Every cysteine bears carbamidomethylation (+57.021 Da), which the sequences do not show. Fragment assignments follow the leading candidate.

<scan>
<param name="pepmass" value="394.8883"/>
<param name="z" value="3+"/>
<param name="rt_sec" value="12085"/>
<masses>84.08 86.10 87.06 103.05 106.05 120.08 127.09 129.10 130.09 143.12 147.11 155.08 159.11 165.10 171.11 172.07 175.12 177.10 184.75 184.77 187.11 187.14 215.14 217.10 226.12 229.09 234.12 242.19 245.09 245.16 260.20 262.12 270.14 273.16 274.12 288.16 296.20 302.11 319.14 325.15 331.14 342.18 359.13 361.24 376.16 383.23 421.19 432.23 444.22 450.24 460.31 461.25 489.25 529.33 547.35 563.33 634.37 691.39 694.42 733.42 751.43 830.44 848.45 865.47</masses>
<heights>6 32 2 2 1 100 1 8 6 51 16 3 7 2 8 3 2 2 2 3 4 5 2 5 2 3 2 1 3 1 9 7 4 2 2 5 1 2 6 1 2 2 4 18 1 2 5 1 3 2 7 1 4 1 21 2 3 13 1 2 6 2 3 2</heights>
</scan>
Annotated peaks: 120.08 [F immonium] | 143.12 [a2] | 86.10 [L/I immonium] | 547.35 [y5] | 361.24 [y3] | 147.11 [y1] | 260.20 [y2] | 129.10 [y1-H2O] | 171.11 [b2] | 159.11 [internal SV-CO] | 262.12 [internal FN] | 460.31 [y4] | 130.09 [y1-NH3] | 84.08 [K-NH3 immonium] | 751.43 [y7] | 319.14 [internal FNG] | 187.14 [internal TL-CO] | 288.16 [internal SVT] | 187.11 [internal SV] | 489.25 [b5] | 270.14 [internal SVT-H2O] | 172.07 [internal NG] | 848.45 [y8-NH3] | 865.47 [y8] | 87.06 [N immonium] | 215.14 [internal TL] | 234.12 [internal FN-CO] | 733.42 [y7-H2O] | 529.33 [y5-H2O] | 461.25 [a5] | 242.19 [y2-H2O] | 694.42 [y6] | 432.23 [b4]
Ranking: {"GIFNGFSVTLK": 0.99}
Formula: C56H87N13O15; Neutral mass: 1181.643 Da; Order not fixed by the main ion series: G1-I2

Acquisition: The sample was prepared from Homo sapiens. Sample conditions: material: high-grade serous ovarian tumour tissue; clinical group: high-grade serous ovarian cancer. Digestion enzyme: trypsin. How were the ions fragmented? By HCD.